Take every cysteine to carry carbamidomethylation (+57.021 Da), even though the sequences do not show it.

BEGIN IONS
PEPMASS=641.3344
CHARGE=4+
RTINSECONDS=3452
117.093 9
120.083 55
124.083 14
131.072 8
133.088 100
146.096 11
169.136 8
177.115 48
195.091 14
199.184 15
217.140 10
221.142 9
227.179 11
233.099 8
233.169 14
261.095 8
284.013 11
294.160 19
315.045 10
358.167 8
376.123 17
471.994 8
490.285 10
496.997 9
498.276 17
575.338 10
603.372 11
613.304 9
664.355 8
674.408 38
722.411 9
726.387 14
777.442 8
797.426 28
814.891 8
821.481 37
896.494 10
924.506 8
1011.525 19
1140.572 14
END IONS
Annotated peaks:
| m/z | ion |
|---|---|
| 498.276 | y4 |
| 613.304 | y5 +D |
| 726.387 | y6 +L |
| 797.426 | y7 +A |
| 896.494 | y8 +V |
| 1011.525 | y9 +D |
| 1140.572 | y10 +E |
| 814.891 | y14²⁺ |
| 195.091 | b2 +GH |
| 294.160 | b3 +V |
| 490.285 | b5 +PV |
| 603.372 | b6 +L |
| 674.408 | b7 +A |
| 821.481 | b8 +F |
| 233.099 | int ME-CO |
| 261.095 | int ME |
| 358.167 | int EDL |
| 376.123 | int MED |
| 120.083 | Imm-F |
Top hit: GHVPVLAFIMEDLEDVALDHVDK
Confidence: high, 99%
Could also be: nothing close
Formula: C115H180N28O36S
Calculated monoisotopic mass: 2561.2836 Da
From protein: Ankyrin repeat and death domain-containing protein 1A (ANKDD1A, Q495B1)
Location: 135-157
Protein's organism: Homo sapiens
Stretches of unproven order: G1-H2, P4-V5, M10-L13, H20-K23

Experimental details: Source species: Homo sapiens. Enzyme used for proteolysis: trypsin. Fragmentation by HCD.